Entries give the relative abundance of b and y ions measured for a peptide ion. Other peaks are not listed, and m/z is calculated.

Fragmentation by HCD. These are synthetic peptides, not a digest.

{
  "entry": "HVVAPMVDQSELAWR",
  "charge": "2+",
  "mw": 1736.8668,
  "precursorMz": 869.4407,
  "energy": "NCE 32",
  "moz": [175.119,237.135,336.203,361.198,407.240,432.235,545.319,635.333,666.324,674.362,701.843,734.402,761.394,849.429,889.453,977.487,1004.480,1103.548,1234.589,1331.641,1402.678,1501.747,1600.815],
  "rel_int": [11,100,42,3,42,3,8,2,9,1,3,2,4,3,23,1,9,6,5,93,44,84,9],
  "annotation": ["y1+","b2+","b3+","y2+","b4+","y3+","y4+","b6+","y11++","y5+","y12++","b7+","y6+","b8+","y7+","b9+","y8+","y9+","y10+","y11+","y12+","y13+","y14+"]
}

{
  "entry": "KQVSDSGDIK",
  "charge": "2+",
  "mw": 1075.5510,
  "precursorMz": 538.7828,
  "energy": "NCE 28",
  "moz": [147.113,257.161,260.197,465.730,519.277,558.288,634.304,721.336,817.369,820.405,930.453,948.463],
  "rel_int": [29,8,69,7,20,8,55,35,75,100,22,52],
  "annotation": ["y1+","b2+","y2+","b9++","y5+","b5+","y6+","y7+","b8+","y8+","b9+","y9+"]
}

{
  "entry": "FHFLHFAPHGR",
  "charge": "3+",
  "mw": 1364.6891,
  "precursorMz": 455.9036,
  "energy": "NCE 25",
  "moz": [175.119,232.140,233.630,269.148,285.135,341.677,342.682,369.199,411.212,415.211,432.203,450.729,466.252,467.754,537.289,541.288,545.287,609.818,682.346,684.358,821.417,829.414,900.452],
  "rel_int": [15,3,31,4,93,29,15,9,32,35,11,37,100,7,30,62,8,15,26,29,4,3,4],
  "annotation": ["y1+","y2+","y4++","y5++","b2+","b5++","y6++","y3+","y7++","b6++","b3+","b7++","y4+","y8++","y5+","y9++","b4+","y10++","b5+","y6+","y7+","b6+","b7+"]
}

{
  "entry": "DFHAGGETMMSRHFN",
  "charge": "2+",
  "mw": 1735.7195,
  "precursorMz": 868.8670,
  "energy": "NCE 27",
  "moz": [133.061,280.129,400.162,417.188,471.199,528.220,660.321,669.290,714.284,729.306,737.819,791.362,802.840,811.354,815.332,922.402,1023.450,1077.413,1209.514,1266.535,1320.546,1337.573],
  "rel_int": [4,5,81,7,37,13,11,14,9,41,100,6,40,49,7,8,16,6,11,38,8,35],
  "annotation": ["y1+","y2+","b3+","y3+","b4+","b5+","y5+","y12++","b7+","b13++","y13++","y6+","b14++","y14++","b8+","y7+","y8+","b10+","y10+","y11+","b12+","y12+"]
}

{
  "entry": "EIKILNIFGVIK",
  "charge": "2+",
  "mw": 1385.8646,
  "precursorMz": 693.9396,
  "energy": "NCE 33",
  "moz": [147.113,243.134,260.197,359.265,371.229,416.287,452.287,484.313,563.355,572.876,597.397,629.418,676.439,711.440,790.482,824.524,903.566,1016.650,1028.614,1127.682,1144.745],
  "rel_int": [26,6,26,6,7,21,2,23,26,46,4,5,18,4,43,4,100,78,5,5,25],
  "annotation": ["y1+","b2+","y2+","y3+","b3+","y4+","y8++","b4+","y5+","y10++","b5+","y11++","y6+","b6+","y7+","b7+","y8+","y9+","b9+","b10+","y10+"]
}

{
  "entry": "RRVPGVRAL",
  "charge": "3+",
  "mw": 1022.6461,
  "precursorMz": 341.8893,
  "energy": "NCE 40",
  "moz": [132.102,157.108,203.139,206.643,283.680,306.695,333.214,359.240,434.280,458.309,509.331,515.330,566.352,612.383,665.421,711.451],
  "rel_int": [18,86,7,4,51,6,19,16,3,21,4,100,7,62,12,6],
  "annotation": ["y1+","b2++","y2+","b3++","b5++","y6++","b6++","y3+","y8++","y4+","b4+","y5+","b5+","y6+","b6+","y7+"]
}

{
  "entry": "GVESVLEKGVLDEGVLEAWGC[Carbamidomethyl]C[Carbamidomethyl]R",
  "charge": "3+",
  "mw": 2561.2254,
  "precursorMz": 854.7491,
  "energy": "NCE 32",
  "moz": [157.097,175.119,286.140,335.150,369.644,373.172,472.240,495.180,526.226,552.202,585.324,706.867,714.367,738.281,756.401,809.318,899.483,938.361,998.552,1046.004,1051.445,1207.535,1226.663,1355.705,1412.727,1511.795,1564.688],
  "rel_int": [14,19,11,9,7,8,10,20,4,100,8,11,4,95,7,81,8,61,21,5,54,9,10,5,14,9,4],
  "annotation": ["b2+","y1+","b3+","y2+","y5++","b4+","b5+","y3+","y8++","y4+","b6+","b14++","b7+","y5+","b15++","y6+","b9+","y7+","b10+","y18++","y8+","y10+","b12+","b13+","b14+","b15+","y13+"]
}

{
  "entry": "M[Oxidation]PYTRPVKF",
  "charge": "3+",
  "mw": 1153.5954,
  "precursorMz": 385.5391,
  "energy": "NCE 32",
  "moz": [166.086,197.128,245.095,245.655,294.181,323.705,374.229,393.250,455.761,490.302,504.287,646.404,747.451,910.515],
  "rel_int": [100,6,3,5,27,3,38,3,14,9,11,4,34,35],
  "annotation": ["y1+","y3++","b2+","y4++","y2+","y5++","y6++","y3+","y7++","y4+","y8++","y5+","y6+","y7+"]
}